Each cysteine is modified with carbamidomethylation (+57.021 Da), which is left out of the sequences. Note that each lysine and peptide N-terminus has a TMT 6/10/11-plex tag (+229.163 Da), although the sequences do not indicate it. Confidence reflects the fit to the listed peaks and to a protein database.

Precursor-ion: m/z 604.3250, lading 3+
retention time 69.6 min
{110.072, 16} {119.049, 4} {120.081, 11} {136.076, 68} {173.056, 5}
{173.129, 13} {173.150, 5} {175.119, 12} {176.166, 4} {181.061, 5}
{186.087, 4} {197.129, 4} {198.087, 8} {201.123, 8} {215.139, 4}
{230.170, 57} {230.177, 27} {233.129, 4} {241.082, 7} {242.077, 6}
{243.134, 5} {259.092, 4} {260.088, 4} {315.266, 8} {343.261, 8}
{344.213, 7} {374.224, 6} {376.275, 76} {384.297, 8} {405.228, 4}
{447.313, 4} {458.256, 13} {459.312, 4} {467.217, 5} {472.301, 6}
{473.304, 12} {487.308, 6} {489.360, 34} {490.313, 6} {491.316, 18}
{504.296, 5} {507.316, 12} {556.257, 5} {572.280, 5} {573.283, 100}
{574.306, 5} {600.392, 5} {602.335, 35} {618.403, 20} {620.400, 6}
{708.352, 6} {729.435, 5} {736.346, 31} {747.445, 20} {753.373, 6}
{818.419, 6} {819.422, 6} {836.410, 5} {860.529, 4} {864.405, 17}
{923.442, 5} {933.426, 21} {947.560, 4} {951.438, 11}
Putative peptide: NNDYQSIEELK
Confidence: 99%
Mods: only the fixed ones | Calculated monoisotopic mass: 1809.9514 Da | Precursor error: +1.0 ppm | Intensity explained: 66% | Backbone bonds with an ion: 10 of 10 | Protein: Bromodomain-containing protein 7 (BRD7, Q9NPI1) | Location: 187-197 | Organism: Homo sapiens | Order not fixed by the main ion series: none
Marked peaks:
ion	m/z
b3	573.283
y1	376.275
Imm-Y	136.076
tag ion	230.170
y2	489.360
b4	736.346
b6-H2O	933.426
y4	747.445
y3	618.403
b5	864.405
b2	458.256
int SI-CO	173.129
b6	951.438
int SI	201.123
b1	344.213
int EE-H2O	241.082
a4	708.352
y4 2+	374.224
y4-H2O	729.435
y3-H2O	600.392
a5	836.410
a6	923.442
int IE	243.134
b3-NH3	556.257
int EE	259.092
int IE-CO	215.139
y5	860.529
y6	947.560

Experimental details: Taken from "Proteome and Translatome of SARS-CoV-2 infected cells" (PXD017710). Sample source (organism): Homo sapiens. Recorded for this sample: run type: fraction series; material: cells; fraction: 2. Proteolytic enzyme: trypsin. Instrument used: Q Exactive HF. Fragmentation used: HCD.